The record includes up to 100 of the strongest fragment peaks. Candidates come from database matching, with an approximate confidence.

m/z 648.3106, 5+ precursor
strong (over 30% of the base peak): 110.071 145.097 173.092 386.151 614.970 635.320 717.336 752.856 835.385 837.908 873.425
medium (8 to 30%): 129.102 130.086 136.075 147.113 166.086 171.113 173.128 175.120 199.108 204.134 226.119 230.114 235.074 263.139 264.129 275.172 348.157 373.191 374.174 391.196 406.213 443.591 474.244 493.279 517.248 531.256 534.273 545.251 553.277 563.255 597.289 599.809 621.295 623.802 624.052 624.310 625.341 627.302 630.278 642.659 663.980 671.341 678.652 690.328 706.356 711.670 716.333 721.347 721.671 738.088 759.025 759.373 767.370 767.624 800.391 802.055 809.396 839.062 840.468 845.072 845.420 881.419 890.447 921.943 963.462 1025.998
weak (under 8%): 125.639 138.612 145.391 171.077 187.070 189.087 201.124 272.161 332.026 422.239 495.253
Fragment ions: immonium H = 110.071, y(1)-H2O = 129.102, y(1)-NH3 = 130.086, a(2) = 145.097, y(1) = 147.113, b(2) = 173.092, y(2) = 204.134, b(3) = 272.161, y(3) = 275.172, y(4) = 406.213, y(5)-NH3 = 517.248, y(5) = 534.273, b(10)++ = 545.251, b(6) = 597.289, y(6) = 635.320, y(12)++ = 671.341, b(18)+++ = 678.652, y(7) = 706.356, b(13)++ = 716.333, b(19)+++ = 721.347, b(20)+++ = 759.025, y(8) = 835.385, y(15)-H2O++ = 845.420, y(9) = 963.462
Sequence: TAVTSHSHMHVQDVTQHHQLQEATQMAGK 99%
Chemical formula: C134H213N45O45S2 | Theoretical neutral mass: 3236.5204 Da | Error: -1.2 ppm | Cleavages seen: 17 of 28 | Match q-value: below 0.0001 | Species: Toxoplasma gondii | Precursor neutral mass: 3236.517 Da

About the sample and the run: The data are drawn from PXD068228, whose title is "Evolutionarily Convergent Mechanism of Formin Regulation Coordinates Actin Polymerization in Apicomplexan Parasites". In terms of species, the sample is from Toxoplasma gondii ME49. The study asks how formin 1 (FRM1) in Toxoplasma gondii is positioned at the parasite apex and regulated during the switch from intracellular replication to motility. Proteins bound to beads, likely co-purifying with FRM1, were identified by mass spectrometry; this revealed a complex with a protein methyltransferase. Sample details: strain: ME49; extract: in-gel tryptic digest. Digestion: trypsin. Instrument for these spectra: Orbitrap Eclipse.